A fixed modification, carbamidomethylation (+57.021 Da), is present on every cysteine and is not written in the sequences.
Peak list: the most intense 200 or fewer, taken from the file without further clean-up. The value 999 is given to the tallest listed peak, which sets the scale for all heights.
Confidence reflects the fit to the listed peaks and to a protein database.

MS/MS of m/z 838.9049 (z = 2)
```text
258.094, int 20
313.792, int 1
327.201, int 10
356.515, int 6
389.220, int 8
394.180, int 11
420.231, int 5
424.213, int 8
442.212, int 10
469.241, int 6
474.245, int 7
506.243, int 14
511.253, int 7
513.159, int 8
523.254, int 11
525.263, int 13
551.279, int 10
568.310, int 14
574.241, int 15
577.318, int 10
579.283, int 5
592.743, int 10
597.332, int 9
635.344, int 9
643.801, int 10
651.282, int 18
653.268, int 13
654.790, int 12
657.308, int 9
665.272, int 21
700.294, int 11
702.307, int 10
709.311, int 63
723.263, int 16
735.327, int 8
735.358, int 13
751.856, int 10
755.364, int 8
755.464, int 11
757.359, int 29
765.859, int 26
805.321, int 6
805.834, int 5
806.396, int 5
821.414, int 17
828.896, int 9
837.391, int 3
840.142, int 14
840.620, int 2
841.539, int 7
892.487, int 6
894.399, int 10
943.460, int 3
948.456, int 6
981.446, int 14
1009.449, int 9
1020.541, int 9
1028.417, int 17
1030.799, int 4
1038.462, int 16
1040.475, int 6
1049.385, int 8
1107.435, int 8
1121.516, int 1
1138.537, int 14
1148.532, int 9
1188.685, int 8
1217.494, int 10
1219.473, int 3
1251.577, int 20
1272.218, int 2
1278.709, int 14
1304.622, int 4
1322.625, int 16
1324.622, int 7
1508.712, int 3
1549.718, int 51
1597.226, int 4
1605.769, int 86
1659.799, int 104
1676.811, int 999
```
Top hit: APSVANVGSHCDLSLK + a sodium ion in place of a proton (+21.982 Da) (site open), probability 90%
Protein: Filamin-A (FLNA, P21333)
Location: 2150-2165
Species: Homo sapiens
Neutral mass: 1675.795 Da
Peak identities:
m/z 523.254: b6-NH3
m/z 597.332: y5
m/z 700.294: b14-H2O++
m/z 709.311: b14++
m/z 757.359: y6
m/z 765.859: b15++
m/z 894.399: y7
m/z 981.446: y8
m/z 1038.462: y9
m/z 1217.494: b12
m/z 1251.577: y11
m/z 1304.622: y12-H2O
m/z 1322.625: y12
m/z 1508.712: y14
m/z 1605.769: y15
m/z 1676.811: parent

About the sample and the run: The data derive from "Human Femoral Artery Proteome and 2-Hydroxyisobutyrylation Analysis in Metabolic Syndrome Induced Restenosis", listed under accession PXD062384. The biological source of the sample is Homo sapiens. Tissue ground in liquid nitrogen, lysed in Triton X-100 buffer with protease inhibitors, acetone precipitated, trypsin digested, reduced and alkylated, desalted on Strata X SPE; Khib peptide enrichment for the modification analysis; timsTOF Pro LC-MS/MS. Digested with trypsin. Recorded on timsTOF Pro. Multiply charged fragments may be listed at their singly charged m/z, since the data were charge-deconvoluted.